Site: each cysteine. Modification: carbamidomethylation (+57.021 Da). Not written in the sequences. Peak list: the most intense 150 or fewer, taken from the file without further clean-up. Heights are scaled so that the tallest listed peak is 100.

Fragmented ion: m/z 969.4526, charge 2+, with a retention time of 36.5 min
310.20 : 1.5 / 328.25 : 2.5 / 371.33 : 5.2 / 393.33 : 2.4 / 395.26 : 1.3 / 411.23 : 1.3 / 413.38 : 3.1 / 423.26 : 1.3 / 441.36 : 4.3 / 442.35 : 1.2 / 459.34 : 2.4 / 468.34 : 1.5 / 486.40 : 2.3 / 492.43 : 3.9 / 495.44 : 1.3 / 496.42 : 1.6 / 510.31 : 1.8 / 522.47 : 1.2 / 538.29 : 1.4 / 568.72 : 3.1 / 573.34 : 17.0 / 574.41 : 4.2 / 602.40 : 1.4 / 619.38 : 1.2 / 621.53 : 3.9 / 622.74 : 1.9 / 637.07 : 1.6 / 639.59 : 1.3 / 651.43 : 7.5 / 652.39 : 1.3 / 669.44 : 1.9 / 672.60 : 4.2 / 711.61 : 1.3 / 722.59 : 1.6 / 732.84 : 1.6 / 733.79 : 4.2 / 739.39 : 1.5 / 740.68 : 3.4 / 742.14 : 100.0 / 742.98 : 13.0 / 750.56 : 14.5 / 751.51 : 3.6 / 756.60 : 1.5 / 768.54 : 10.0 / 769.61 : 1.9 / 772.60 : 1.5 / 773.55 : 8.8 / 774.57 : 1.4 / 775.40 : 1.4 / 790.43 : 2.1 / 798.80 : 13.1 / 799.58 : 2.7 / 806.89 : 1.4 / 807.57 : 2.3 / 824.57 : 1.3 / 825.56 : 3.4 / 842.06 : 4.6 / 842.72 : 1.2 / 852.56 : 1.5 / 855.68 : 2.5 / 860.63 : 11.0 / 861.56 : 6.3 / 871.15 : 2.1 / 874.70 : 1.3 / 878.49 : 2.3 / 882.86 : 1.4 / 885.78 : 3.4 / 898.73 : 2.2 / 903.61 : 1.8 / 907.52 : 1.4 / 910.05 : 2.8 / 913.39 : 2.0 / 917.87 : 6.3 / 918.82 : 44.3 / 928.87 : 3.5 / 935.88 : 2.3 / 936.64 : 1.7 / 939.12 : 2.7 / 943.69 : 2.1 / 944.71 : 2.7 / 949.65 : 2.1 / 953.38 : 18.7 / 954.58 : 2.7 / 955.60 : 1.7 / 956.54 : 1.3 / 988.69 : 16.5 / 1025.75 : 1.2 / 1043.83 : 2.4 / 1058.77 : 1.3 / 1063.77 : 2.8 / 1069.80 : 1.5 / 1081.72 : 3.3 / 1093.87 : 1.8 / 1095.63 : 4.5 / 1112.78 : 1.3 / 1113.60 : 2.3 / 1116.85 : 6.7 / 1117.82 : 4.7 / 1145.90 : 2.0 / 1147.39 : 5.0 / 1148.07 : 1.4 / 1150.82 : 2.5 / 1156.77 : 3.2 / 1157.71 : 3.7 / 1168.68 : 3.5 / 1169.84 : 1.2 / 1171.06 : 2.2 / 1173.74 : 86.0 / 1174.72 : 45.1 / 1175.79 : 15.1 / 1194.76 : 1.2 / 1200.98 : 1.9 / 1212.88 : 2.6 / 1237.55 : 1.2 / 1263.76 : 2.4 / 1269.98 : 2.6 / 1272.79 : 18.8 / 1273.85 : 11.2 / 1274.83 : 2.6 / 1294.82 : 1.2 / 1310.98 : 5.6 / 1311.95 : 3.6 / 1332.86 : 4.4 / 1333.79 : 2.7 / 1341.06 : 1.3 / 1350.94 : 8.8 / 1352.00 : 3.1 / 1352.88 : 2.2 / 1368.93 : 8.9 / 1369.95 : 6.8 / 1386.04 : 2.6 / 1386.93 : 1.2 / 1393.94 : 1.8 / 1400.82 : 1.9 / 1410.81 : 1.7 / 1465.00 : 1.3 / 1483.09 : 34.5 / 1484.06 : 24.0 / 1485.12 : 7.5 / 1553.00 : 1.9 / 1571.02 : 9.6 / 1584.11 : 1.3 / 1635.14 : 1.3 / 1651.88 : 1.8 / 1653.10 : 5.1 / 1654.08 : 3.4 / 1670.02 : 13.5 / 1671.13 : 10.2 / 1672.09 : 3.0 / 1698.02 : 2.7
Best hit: no peptide assigned

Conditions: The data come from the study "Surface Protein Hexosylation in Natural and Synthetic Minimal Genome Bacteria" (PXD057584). The study covers Mycoplasmoides genitalium G37 and Mycoplasma mycoides subsp. capri str. GM12. Sample details: strain: JCVI-Syn3A; material: membrane-enriched cell fraction; genotype: synthetic minimal genome; medium: SP4 medium with 3 mg/mL maltose; time: stationary phase; extract: trypsin/Lys-C digest, C18 cleanup. The peptides result from digestion with trypsin. The instrument was LTQ Orbitrap Velos Pro. Fragment m/z values are accurate only to about 0.5.